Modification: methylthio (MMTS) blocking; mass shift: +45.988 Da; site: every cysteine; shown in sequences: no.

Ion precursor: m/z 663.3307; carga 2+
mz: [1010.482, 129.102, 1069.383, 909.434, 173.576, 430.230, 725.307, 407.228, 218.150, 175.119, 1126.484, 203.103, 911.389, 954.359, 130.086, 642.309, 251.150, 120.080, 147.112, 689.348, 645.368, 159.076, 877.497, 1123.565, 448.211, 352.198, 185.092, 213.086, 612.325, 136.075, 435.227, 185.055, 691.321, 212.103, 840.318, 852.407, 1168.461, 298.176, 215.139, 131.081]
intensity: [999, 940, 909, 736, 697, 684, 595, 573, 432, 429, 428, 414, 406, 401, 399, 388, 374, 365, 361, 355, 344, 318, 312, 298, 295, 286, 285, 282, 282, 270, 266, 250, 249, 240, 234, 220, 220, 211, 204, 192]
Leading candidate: TTITGYLQEDGK 99%
Precursor error: -3.2 ppm; Share of listed intensity explained: 37%; Backbone bonds with an ion: 7 of 11; Measured neutral mass: 1324.647 Da
Peak assignments:
* 129.102 = y1-H2O
* 130.086 = y1-NH3
* 136.075 = imm Y
* 147.112 = y1
* 185.092 = b2-H2O
* 203.103 = b2
* 298.176 = b3-H2O
* 435.227 = internal ITGY
* 448.211 = y4
* 689.348 = y6
* 852.407 = y7
* 909.434 = y8
* 1010.482 = y9
* 1123.565 = y10

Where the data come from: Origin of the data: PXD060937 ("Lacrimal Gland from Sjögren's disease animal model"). This one is from Mus musculus. Recorded for this sample: material: lacrimal gland; strain: BALB/c; health: healthy control; time: 38 weeks of age; extract: urea lysate, S-Trap tryptic digest. The proteins had been digested by trypsin. The measurements used Orbitrap Fusion ETD as the mass spectrometer and HCD for fragmentation.